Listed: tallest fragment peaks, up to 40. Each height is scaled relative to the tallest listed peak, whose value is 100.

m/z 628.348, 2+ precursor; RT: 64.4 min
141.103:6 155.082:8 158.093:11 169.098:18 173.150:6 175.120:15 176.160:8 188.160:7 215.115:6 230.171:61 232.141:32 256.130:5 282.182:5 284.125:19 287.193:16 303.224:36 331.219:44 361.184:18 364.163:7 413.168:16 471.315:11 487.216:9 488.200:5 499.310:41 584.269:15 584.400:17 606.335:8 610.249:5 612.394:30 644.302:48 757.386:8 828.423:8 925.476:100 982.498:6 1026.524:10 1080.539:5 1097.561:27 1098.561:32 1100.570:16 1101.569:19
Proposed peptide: [TMT6plex]-TPAIPGEEGR (0.99)
PTMs: a TMT 6/10/11-plex tag on the N-terminus
Elemental formula: C51[13C]4H91N14[15N]O18
Calculated mass: 1254.6771 Da
Intensity explained: 73%
Cleavages seen: 7 of 9
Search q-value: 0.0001
Order not fixed by the main ion series: P5-E7
Fragment ions: 141.103 (internal PA-28) | 155.082 (internal PG) | 158.093 (y_1-17) | 169.098 (internal PA) | 175.120 (y_1) | 215.115 (y_2-17) | 230.171 (whole tag) | 232.141 (y_2) | 282.182 (internal PAI) | 284.125 (internal PGE) | 303.224 (a_1) | 331.219 (b_1) | 361.184 (y_3) | 413.168 (internal PGEE) | 471.315 (a_3) | 499.310 (b_3) | 584.400 (a_4) | 612.394 (b_4) | 644.302 (y_6) | 757.386 (y_7) | 828.423 (y_8) | 925.476 (y_9)

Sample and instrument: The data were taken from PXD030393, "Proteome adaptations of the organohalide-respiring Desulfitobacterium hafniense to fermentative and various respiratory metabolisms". The sample was sourced from Desulfitobacterium hafniense DCB-2. Peptides were produced with trypsin as the protease. Setup: Orbitrap Fusion Lumos, HCD.